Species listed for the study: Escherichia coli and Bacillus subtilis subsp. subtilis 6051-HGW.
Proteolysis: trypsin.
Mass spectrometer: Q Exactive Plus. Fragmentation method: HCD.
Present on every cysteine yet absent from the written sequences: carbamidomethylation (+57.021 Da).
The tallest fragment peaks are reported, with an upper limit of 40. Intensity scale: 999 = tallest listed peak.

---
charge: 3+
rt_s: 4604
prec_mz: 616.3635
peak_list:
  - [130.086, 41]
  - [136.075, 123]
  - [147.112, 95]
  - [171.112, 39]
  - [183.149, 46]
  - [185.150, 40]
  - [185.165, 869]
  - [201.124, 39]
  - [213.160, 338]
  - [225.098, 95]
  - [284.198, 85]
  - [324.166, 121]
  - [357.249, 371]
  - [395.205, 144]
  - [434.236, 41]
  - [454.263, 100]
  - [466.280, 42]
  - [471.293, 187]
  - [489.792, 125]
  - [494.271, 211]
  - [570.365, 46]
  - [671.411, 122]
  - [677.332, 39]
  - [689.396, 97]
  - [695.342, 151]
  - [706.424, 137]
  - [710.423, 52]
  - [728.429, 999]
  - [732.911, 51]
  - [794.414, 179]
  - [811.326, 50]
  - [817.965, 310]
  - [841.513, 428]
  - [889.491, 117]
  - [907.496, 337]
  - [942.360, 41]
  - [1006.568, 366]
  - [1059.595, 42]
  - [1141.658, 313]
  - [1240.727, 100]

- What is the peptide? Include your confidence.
  IVAVSHVSNVLGTVNPIK [99%]

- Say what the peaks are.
  - 728.429: y7+
- 185.165: a2+
- 841.513: y8+
- 357.249: y3+
- 1006.568: b10+
- 213.160: b2+
- 907.496: b9+
- 1141.658: y11+
- 817.965: y16++
- 471.293: y4+
- 395.205: AVSH internal
- 706.424: b7+
- 671.411: y6+
- 324.166: VSH internal
- 889.491: b9-H2O+
- 454.263: y4-NH3+
- 1240.727: y12+
- 689.396: y13++
- 225.098: SH internal
- 147.112: y1+
- 284.198: b3+
- 710.423: y7-H2O+
- 732.911: y14++
- 570.365: y5+
- 130.086: y1-NH3+
- 171.112: VA internal
- 201.124: TV internal